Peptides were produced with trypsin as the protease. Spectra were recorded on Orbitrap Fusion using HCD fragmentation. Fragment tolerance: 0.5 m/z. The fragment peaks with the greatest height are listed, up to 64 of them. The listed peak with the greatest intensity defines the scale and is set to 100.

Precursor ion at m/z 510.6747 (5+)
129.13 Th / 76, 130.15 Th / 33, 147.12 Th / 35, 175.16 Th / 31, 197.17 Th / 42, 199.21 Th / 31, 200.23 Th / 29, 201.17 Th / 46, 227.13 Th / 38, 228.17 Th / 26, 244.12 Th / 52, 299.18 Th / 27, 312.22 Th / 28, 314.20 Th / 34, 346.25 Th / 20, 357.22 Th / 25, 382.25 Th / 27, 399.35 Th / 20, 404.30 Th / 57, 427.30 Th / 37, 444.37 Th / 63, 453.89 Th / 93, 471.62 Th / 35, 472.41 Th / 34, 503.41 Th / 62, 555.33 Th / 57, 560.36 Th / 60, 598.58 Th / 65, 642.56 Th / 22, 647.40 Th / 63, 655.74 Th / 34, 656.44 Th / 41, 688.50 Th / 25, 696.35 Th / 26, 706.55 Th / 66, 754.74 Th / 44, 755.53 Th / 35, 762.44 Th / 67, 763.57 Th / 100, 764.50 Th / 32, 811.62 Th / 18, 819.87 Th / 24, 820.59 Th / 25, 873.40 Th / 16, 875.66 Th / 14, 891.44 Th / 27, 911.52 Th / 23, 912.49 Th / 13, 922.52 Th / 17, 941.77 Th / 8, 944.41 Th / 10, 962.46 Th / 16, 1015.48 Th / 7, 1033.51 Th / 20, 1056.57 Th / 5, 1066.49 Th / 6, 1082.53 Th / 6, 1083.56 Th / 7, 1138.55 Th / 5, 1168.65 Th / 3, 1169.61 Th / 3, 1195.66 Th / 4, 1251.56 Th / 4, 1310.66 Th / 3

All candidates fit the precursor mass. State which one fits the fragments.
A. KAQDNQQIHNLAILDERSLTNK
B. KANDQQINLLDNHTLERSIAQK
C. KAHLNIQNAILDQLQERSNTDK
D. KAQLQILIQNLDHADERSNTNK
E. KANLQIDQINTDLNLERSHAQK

The answer is E. Matches among the b and y ions: 4 for A, 13 for B, 5 for C, 3 for D and 19 for E.

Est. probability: 0.99
Fragment ions:
mz,ion
129.13,y1-H2O
147.12,y1
314.20,b3
346.25,y3
399.35,a4
427.30,b4
471.62,y12 3+
555.33,b5
598.58,y10 2+
655.74,y11 2+
706.55,y12 2+
763.57,y13 2+
819.87,y14 2+
911.52,b8
941.77,y16 2+
1082.53,y9
1138.55,b10
1195.66,y10
1310.66,y11